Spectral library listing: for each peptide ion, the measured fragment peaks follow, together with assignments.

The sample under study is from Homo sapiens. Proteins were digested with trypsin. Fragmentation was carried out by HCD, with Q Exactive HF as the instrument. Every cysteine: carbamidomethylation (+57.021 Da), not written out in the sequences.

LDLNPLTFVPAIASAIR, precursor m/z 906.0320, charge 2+
129.103 10
130.086 3
136.076 9
147.113 5
155.081 2
157.134 2
159.092 2
169.097 3 internal-PA
173.128 3
175.119 9 y1
183.113 4
183.149 10 internal-PL-CO
187.144 2 internal-LT-CO
197.128 3 internal-VP
200.139 3 internal-LN-CO
201.123 7 a2
211.145 7 internal-PL
212.103 3 internal-NP
215.139 3 internal-LT
226.118 3
228.134 12 internal-LN
229.118 14 b2
242.149 3
249.123 2 internal-TF
268.165 2 internal-VPA
272.169 3
281.113 3
294.182 7 internal-PLT-H2O
308.160 2
312.192 7 internal-PLT
325.189 6 internal-LNP
342.204 8 b3
343.161 7 internal-DLN
348.194 2 internal-TFV
411.220 5
440.211 2
456.248 9 b4
459.264 6 internal-PLTF
517.311 5 y5
530.339 2
536.275 6 b5-NH3
540.311 3
553.294 5 b5
558.336 7
649.359 4 b6-NH3
655.350 3
669.397 5 y13-H2O^2
678.401 4 y13^2
732.393 3
750.395 3 b7-NH3
796.383 3
798.484 100 y8
884.452 2
890.446 3
897.557 30 y9
1044.622 44 y10
1145.669 46 y11
1258.760 10 y12
1309.644 2
1337.798 3 y13-H2O
1338.776 3 y13-NH3
1355.810 62 y13
1469.849 3 y14
1470.842 4 y14 isotope
ID confidence: almost certain, 99%

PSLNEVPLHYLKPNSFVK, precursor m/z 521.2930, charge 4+
147.113 14 y1
155.081 43
157.097 13 a2
173.129 30
175.119 14
185.092 14 b2
187.144 14
197.128 11 y3^2
201.124 14
215.139 9
226.082 9
228.134 8
233.165 69
234.145 11
243.134 100
244.093 16
249.160 39
261.163 54
268.166 16
276.134 19
277.118 11
312.156 10
340.152 11
359.240 16
390.202 30
408.214 13
412.222 9 b4
414.739 39
447.259 9
458.309 14
512.303 75
541.261 26 b5
545.344 16
560.343 16
563.330 11
564.331 13
572.351 34
616.841 28 y10^2
622.795 10
640.332 11 b6
651.369 8
663.401 9
673.432 16
685.436 26
691.377 29 y6
721.912 52 y12^2
726.356 18
731.424 11
763.452 18
764.451 59
771.454 9 y13^2
774.472 60
819.470 10 y7
828.473 25
832.395 10
877.528 9
887.561 17
892.998 13 y15^2
893.487 12
913.539 9
932.559 14 y8
944.578 50
945.594 18
1095.619 18 y9
ID confidence: almost certain, 99%